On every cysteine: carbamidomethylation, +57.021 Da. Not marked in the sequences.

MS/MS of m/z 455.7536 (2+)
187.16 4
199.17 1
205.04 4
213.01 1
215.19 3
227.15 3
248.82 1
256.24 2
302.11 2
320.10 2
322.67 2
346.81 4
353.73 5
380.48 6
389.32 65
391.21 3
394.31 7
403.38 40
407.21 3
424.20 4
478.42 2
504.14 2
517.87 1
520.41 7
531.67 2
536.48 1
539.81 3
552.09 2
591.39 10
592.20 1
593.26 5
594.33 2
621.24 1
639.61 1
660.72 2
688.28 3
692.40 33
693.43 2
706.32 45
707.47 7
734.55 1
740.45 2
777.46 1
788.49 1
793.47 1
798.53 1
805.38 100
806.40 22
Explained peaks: y2-H2O 187.16 | y2 205.04 | b4-H2O 389.32 | y4 391.21 | b8(2+) 403.38 | b4 407.21 | b5 520.41 | b6 591.39 | b6 M+1 592.20 | b7-H2O 688.28 | b7 706.32 | b7 M+1 707.47 | y7 740.45 | b8 805.38 | b8 M+1 806.40
Putative IDs:
  LGVHIADVS 99%
Chemical formula: C40H67N11O13 | Theoretical neutral mass: 909.4920 Da | Precursor error: +0.7 ppm | Matched intensity: 75% | Backbone bonds with an ion: 6 of 8 | Species: Bacillus subtilis | Observed mass: 909.493 Da | Cleavage: one end was not made by the enzyme | Order not shown by the fragments: L1-G2, V3-H4

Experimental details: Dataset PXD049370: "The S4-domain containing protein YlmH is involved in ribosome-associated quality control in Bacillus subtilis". The specimen is from Bacillus subtilis subsp. subtilis str. 168. Sample details: strain: 168; material: cells; medium: LB; extract: anti-FLAG affinity pull-down, in-gel tryptic digest. Proteolysis: trypsin. The instrument was Q Exactive Plus. The fragment scans are low resolution (about ±0.5 m/z).